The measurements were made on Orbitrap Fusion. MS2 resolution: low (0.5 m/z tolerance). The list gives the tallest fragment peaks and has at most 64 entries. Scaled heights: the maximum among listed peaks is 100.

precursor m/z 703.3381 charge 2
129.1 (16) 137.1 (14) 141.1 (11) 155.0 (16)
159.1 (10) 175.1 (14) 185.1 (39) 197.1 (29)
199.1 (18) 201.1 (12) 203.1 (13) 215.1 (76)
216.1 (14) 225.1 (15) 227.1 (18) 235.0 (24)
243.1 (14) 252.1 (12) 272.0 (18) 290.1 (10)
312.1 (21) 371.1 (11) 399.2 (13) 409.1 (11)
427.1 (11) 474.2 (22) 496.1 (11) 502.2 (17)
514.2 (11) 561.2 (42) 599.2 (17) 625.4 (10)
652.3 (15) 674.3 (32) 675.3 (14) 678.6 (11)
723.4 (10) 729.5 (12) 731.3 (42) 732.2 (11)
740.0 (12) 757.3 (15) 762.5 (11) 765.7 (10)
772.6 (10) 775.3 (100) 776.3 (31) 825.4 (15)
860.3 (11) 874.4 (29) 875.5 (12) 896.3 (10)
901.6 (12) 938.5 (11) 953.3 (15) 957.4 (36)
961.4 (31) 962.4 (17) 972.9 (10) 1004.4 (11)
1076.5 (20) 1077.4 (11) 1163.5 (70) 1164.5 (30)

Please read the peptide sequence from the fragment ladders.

The neutral mass calculated from the precursor m/z 703.3381 and charge 2+ is 1404.662 Da.

Here is the y series, read from the C-terminus and starting from water plus a proton (19.018):
y? 185.1: +166.1 = an unresolved gap
y? 474.2: +289.1 = maybe C(+57.02) + E; order not shown
y? 561.2: +87.0 = S
y? 674.3: +113.1 = L/I
y? 775.3: +101.0 = T
y? 874.4: +99.1 = V
y? 961.4: +87.0 = S
y? 1076.5: +115.1 = D
y? 1163.5: +87.0 = S
From the last y ion to the intact peptide (MH+): 242.2 = maybe E + L/I, or K/Q + N; order not shown

Reading, N- to C-terminus: {242.2}SDSVTLS{289.1}{166.1} (unresolved stretches are given as masses). Read L as L or I.

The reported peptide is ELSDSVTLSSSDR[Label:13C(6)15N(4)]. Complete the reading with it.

242.2 Da is EL, whose residues add up to 242.127.
289.1 Da is SSD, whose residues add up to 289.091.
166.1 Da is R[Label:13C(6)15N(4)], whose residues add up to 166.109.
Calculated mass 1404.661 Da; observed 1404.662 Da.

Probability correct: 0.99
Peak annotations:
| m/z | ion |
|---|---|
| 185.1 | y1 |
| 215.1 | a2 |
| 225.1 | b2-H2O |
| 243.1 | b2 |
| 312.1 | b3-H2O |
| 427.1 | b4-H2O |
| 474.2 | y4 |
| 514.2 | b5-H2O |
| 561.2 | y5 |
| 674.3 | y6 |
| 675.3 | y6 M+1 |
| 757.3 | y7-H2O |
| 775.3 | y7 |
| 776.3 | y7 M+1 |
| 874.4 | y8 |
| 875.5 | y8 M+1 |
| 961.4 | y9 |
| 962.4 | y9 M+1 |
| 1076.5 | y10 |
| 1077.4 | y10 M+1 |
| 1163.5 | y11 |
| 1164.5 | y11 M+1 |